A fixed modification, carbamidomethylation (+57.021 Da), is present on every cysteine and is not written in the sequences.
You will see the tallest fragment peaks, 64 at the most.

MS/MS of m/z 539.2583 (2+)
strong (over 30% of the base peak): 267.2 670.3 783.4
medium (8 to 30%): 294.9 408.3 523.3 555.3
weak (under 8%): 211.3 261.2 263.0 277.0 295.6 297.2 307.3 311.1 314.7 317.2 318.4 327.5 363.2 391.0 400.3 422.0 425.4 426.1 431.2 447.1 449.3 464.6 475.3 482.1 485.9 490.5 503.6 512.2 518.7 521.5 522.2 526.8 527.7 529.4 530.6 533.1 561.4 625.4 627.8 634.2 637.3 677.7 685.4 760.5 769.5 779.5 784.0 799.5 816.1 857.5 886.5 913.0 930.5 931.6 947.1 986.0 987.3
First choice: FFLDFTCK (0.99)
Modified residues: only the fixed ones
Elemental formula: C52H72N10O13S
Monoisotopic mass: 1076.5001 Da
Bonds covered: 4 of 7
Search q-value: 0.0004
Fragment annotation: 267.2 a2 | 408.3 y3 or b3 | 523.3 b4 | 555.3 y4 | 670.3 y5 | 783.4 y6 | 930.5 y7

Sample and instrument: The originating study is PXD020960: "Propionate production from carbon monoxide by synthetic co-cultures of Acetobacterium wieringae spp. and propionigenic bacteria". The study's record names Acetobacterium wieringae and Anaerotignum neopropionicum DSM 3847. The proteins were cleaved with trypsin. Tandem mass spectra were obtained on LTQ Orbitrap by means of CID fragmentation. Fragment masses are of low resolution, good to about 0.5 m/z.